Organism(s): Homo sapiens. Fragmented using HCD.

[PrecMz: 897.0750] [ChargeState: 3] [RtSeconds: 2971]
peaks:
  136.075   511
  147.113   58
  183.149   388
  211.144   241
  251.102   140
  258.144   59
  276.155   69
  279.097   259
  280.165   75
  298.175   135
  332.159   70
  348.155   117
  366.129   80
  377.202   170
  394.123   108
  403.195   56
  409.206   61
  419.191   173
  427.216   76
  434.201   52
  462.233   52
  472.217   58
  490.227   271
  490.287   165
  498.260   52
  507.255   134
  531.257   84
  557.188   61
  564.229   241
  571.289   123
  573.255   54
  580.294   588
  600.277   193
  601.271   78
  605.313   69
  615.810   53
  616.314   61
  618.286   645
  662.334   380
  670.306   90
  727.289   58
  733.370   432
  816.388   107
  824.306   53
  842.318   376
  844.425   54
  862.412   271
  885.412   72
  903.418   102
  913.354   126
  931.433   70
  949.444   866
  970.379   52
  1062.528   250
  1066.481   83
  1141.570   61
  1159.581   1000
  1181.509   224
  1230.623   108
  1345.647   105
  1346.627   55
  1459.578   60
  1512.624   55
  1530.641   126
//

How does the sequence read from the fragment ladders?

With m/z 897.0750 and charge 3+, the precursor has a neutral mass of 2688.203 Da.

Beginning at water plus a proton (19.018), read the y ions from the C-terminus:
y1 147.113: +128.095 = K
y2 276.155: +129.042 = E
y3 377.202: +101.047 = T
y4 490.287: +113.085 = L/I
y5 605.313: +115.026 = D
y6 662.334: +57.021 = G
y7 733.370: +71.036 = A
y8 862.412: +129.042 = E
y9 949.444: +87.032 = S
y10 1062.528: +113.084 = L/I
y11 1159.581: +97.053 = P
y12 1230.623: +71.042 = A
y13 1345.647: +115.024 = D
Intact peptide (MH+) less the final y ion: 1343.56 = unidentified residues

The b ions, taken from the N-terminus, build up from a proton (1.007):
b(n) 348.155: +347.148 = unidentified residues
b(n) 419.191: +71.036 = A
b(n) 490.227: +71.036 = A
b(n) 618.286: +128.059 = Q
b(n) 816.388: +198.102 = possibly P + T
b(n) 903.418: +87.030 = S
b(n) 1066.481: +163.063 = Y
b(n) 1181.509: +115.028 = D
b(n) 1530.641: +349.132 = possibly W + Y

Given the precursor mass, the b ion at 1181.509 and the y ion at 1345.647 break bonds that are 163.06 apart: Y

Putting the steps together: (347.148 Da)AAQ(198.102 Da)SYDYDAPLSEAGDLTEK. This is not a full sequence. Each L may be isoleucine.

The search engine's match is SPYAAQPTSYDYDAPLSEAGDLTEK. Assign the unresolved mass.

347.148: SPY, 347.148 by calculation
198.102: PT, 198.100 by calculation
Total: 2688.208 Da calculated, 2688.203 Da from the precursor.

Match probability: 99%
Explained peaks:
1159.581 → y11
949.444 → y9
618.286 → b6
580.294 → y11^2+
136.075 → Y immonium
733.370 → y7
183.149 → PL-CO internal
662.334 → y6
490.227 → b5
862.412 → y8
279.097 → YD internal
1062.528 → y10
211.144 → PL internal
564.229 → PTSYD internal
1181.509 → b11
600.277 → b6-H2O
419.191 → b4
377.202 → y3
490.287 → y4
251.102 → SY internal
298.175 → PLS internal
1530.641 → b14
571.289 → y11-H2O^2+
348.155 → b3
1230.623 → y12
394.123 → DYD internal
816.388 → b8
1345.647 → y13
903.418 → b9
531.257 → PYAAQ internal
1066.481 → b10
366.129 → SYD internal
427.216 → PLSE internal
280.165 → PLS-H2O internal
885.412 → b9-H2O
332.159 → PYA internal
931.433 → y9-H2O
276.155 → y2
605.313 → y5
616.314 → y12^2+ isotope
1141.570 → y11-H2O
557.188 → YDYD internal
258.144 → y2-H2O
472.217 → b5-H2O
147.113 → y1
727.289 → PTSYDY internal
403.195 → PYAA internal
1512.624 → b14-H2O
615.810 → y12^2+
434.201 → YAAQ internal
462.233 → a5